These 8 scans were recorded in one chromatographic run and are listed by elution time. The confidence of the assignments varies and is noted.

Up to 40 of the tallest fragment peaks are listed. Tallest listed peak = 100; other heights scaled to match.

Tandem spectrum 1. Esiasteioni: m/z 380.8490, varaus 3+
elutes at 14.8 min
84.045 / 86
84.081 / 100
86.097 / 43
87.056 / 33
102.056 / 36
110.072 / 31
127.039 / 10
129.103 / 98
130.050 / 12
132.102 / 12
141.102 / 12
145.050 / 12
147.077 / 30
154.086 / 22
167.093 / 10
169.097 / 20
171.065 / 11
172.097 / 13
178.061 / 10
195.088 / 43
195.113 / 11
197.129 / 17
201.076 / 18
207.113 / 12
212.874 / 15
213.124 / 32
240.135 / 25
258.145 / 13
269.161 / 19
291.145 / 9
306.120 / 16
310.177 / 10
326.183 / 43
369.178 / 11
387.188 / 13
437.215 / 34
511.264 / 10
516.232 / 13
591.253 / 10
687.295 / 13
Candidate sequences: {"KEEENGQGHL": "99%"}
What each peak is:
immonium K-NH3: 84.081
immonium E-H2O: 84.045
y_3: 326.183
immonium L/I: 86.097
immonium E: 102.056
y_4-NH3: 437.215
immonium N: 87.056
immonium H: 110.072
b_2-H2O: 240.135
y_2: 269.161
b_2: 258.145
b_3: 387.188
b_4: 516.232
b_6: 687.295
y_1: 132.102
b_3-H2O: 369.178
y_5: 511.264

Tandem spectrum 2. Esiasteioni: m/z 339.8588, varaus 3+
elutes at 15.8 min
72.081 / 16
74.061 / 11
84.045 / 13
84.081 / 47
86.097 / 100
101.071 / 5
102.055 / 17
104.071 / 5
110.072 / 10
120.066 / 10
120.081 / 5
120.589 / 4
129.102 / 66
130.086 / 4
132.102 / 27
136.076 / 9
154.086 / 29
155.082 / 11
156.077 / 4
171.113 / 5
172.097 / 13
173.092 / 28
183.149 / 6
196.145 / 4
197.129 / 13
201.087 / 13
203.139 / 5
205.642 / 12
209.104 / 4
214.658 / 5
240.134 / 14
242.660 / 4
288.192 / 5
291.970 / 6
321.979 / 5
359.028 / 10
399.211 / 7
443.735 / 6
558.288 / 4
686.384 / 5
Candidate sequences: {"AEKQTKEAL": "99%"}
What each peak is:
immonium L/I: 86.097
immonium K-NH3: 84.081
a_2: 173.092
y_1: 132.102
immonium E: 102.055
b_2: 201.087
immonium E-H2O: 84.045
immonium T: 74.061
b_7-H2O^2: 399.211
b_8^2: 443.735
immonium Q: 101.071
b_6: 686.384
y_2: 203.139
b_5: 558.288

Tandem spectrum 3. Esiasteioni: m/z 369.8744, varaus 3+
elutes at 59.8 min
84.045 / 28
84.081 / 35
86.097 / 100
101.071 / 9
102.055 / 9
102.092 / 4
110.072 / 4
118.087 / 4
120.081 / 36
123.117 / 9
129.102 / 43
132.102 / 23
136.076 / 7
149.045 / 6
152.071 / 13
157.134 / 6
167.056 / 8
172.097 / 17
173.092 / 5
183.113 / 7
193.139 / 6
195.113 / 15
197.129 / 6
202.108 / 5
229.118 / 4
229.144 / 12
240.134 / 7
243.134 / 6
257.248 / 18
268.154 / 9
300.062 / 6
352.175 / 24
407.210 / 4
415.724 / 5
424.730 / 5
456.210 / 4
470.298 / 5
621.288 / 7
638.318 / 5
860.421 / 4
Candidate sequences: {"KEESFKVQL": "90%"}
What each peak is:
immonium L/I: 86.097
immonium F: 120.081
immonium K-NH3: 84.081
immonium E-H2O: 84.045
y_1: 132.102
immonium E: 102.055
immonium Q: 101.071
b_5: 621.288
b_2-H2O: 240.134
y_2-NH3: 243.134
b_7^2: 424.730
b_7-H2O^2: 415.724
y_4-NH3: 470.298
b_4-H2O: 456.210

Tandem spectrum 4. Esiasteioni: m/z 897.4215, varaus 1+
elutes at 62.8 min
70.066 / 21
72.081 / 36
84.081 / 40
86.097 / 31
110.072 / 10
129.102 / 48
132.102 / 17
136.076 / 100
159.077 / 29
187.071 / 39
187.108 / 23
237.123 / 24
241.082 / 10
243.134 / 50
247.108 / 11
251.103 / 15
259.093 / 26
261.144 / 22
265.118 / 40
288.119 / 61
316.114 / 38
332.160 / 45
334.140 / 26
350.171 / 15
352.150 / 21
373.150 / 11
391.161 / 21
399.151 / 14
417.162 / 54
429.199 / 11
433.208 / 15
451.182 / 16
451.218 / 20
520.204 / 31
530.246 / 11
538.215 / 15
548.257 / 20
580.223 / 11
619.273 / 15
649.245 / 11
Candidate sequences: {"VSYTGEEL": "99%"}
What each peak is:
immonium Y: 136.076
int TGE: 288.119
int TGEE: 417.162
y_2-H2O: 243.134
int GEE: 316.114
immonium V: 72.081
immonium L/I: 86.097
int SYT-H2O: 334.140
b_2: 187.108
y_2: 261.144
int SYT: 352.150
y_5: 548.257
b_4: 451.218
y_1: 132.102
int YTGE: 451.182
b_3: 350.171
b_4-H2O: 433.208
b_6-H2O: 619.273
y_5-H2O: 530.246
y_4-H2O: 429.199

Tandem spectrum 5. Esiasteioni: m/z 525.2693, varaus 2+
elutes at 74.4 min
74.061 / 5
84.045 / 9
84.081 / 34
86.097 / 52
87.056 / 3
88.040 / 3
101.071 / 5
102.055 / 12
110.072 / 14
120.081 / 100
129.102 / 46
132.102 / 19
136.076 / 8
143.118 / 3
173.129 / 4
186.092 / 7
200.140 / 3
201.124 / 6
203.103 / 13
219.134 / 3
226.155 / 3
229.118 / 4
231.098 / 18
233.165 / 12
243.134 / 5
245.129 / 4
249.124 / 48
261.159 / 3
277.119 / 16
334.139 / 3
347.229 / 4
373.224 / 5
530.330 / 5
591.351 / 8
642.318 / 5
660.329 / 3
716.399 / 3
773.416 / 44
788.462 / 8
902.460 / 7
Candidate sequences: {"FEGADRIEL": "99%"}
What each peak is:
immonium F: 120.081
immonium L/I: 86.097
a_2: 249.124
y_7: 773.416
y_1: 132.102
b_2: 277.119
immonium E: 102.055
immonium E-H2O: 84.045
y_8: 902.460
y_2-H2O: 243.134
y_4: 530.330
immonium D: 88.040
b_3: 334.139
y_6: 716.399

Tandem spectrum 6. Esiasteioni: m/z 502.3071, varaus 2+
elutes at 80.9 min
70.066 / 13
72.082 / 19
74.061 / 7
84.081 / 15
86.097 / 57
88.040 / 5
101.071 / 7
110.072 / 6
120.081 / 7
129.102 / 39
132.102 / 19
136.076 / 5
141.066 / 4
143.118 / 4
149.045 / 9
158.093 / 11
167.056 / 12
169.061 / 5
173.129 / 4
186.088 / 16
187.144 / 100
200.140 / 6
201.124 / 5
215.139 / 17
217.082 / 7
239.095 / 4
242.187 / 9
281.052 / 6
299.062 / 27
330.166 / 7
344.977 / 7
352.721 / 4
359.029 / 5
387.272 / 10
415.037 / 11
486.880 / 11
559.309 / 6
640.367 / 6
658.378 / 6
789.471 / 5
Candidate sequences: {"TLSEVLTKI": "35%", "something else": "65%"}
What each peak is:
a_2: 187.144
immonium L/I: 86.097
y_1: 132.102
immonium V: 72.082
b_2: 215.139
immonium K-NH3: 84.081
y_2-H2O: 242.187
int SE: 217.082
a_1: 74.061
int LSE: 330.166
int LS: 201.124
y_7: 789.471
int LS-CO: 173.129

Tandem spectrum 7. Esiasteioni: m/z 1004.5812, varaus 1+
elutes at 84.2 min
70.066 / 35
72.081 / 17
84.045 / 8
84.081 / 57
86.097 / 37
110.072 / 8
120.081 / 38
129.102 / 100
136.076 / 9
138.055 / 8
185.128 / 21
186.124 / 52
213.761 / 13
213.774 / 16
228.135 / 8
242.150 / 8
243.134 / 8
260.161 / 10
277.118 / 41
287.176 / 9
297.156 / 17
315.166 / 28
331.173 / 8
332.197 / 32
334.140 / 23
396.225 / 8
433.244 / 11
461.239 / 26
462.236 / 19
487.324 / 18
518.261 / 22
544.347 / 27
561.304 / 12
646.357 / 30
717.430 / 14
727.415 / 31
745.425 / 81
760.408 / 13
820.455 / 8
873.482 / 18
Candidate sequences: {"ALFEGKVQL": "99%"}
What each peak is:
b_7: 745.425
immonium K-NH3: 84.081
int GK: 186.124
int FE: 277.118
immonium F: 120.081
immonium L/I: 86.097
b_3: 332.197
b_7-H2O: 727.415
b_6: 646.357
int EGK: 315.166
y_5: 544.347
b_4: 461.239
int FEG: 334.140
b_5: 518.261
b_2: 185.128
int FEGK: 462.236
b_8: 873.482
y_4: 487.324
int EGK-H2O: 297.156
immonium V: 72.081
a_7: 717.430
a_4: 433.244
y_2: 260.161
y_2-H2O: 242.150
y_7: 820.455
immonium E-H2O: 84.045
int VQ: 228.135

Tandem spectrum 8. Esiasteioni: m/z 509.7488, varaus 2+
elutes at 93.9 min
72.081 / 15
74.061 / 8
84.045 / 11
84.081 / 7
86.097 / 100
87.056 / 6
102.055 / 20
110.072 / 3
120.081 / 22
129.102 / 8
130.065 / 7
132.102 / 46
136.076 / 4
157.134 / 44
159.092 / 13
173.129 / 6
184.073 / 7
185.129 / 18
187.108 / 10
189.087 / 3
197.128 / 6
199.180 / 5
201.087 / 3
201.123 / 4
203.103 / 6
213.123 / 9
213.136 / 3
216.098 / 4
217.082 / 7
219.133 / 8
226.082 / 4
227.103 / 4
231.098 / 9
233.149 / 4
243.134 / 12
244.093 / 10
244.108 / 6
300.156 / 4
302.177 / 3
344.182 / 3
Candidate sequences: {"ALDTGWNEL": "80%", "something else": "20%"}
What each peak is:
immonium L/I: 86.097
y_1: 132.102
a_2: 157.134
immonium E: 102.055
b_2: 185.129
immonium W: 159.092
y_2-H2O: 243.134
immonium E-H2O: 84.045
int NE: 244.093
immonium T: 74.061
int DT: 217.082
int GW: 244.108
immonium N: 87.056
b_3: 300.156
int NE-H2O: 226.082
int NE-CO: 216.098
int DT-CO: 189.087

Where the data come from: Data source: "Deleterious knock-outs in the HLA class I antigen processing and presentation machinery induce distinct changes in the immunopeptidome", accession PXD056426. The sample derives from Homo sapiens. Recorded for this sample: strain: HAP1; material: cultured cells; extract: HLA class I immunopeptides (W6/32 immunoprecipitation). Digestion: none; peptides measured without protease treatment. Fragmentation was carried out by HCD, with Q Exactive HF as the instrument.